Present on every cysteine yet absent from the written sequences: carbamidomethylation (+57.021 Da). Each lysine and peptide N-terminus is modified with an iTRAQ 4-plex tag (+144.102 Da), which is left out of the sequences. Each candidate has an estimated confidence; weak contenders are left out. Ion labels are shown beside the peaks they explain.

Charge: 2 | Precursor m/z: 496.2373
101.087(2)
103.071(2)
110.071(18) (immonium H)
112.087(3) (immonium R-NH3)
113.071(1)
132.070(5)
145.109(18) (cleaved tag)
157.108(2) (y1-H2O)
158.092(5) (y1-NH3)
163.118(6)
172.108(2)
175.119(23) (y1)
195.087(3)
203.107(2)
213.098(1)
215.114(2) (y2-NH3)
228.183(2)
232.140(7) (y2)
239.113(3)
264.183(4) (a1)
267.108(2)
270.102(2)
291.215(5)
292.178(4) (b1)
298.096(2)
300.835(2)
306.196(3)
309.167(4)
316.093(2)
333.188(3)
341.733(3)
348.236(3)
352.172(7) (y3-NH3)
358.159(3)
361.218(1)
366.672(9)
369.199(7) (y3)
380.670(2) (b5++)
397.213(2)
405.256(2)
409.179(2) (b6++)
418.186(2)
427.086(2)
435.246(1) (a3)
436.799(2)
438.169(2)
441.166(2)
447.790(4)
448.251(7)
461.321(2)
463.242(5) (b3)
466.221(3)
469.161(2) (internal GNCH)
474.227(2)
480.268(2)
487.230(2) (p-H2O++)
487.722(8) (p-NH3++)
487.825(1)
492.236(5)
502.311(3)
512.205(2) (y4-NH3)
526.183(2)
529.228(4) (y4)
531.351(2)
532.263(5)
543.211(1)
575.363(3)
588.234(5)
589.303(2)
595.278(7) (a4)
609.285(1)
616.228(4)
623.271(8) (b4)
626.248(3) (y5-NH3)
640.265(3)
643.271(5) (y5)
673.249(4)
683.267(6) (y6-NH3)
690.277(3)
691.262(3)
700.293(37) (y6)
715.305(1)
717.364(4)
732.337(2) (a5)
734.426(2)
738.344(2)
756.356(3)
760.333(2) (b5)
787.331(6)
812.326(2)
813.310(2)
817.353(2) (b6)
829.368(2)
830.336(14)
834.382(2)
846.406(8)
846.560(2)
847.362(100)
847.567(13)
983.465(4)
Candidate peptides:
1) FGNCHGR (0.99)
Modified residues: only the fixed ones
Calculated mass: 990.4576 Da
Error: +2.5 ppm
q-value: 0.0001
From protein: A disintegrin and metallopeptidase domain 3 (Adam3, F8VQ03)
Location: 533-539
Order taken from the database: none

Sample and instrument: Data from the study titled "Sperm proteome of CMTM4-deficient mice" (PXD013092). The material is from Mus musculus. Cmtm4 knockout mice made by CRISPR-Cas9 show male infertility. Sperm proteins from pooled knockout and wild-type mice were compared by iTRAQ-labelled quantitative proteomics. Digest: trypsin. MS used: Q Exactive.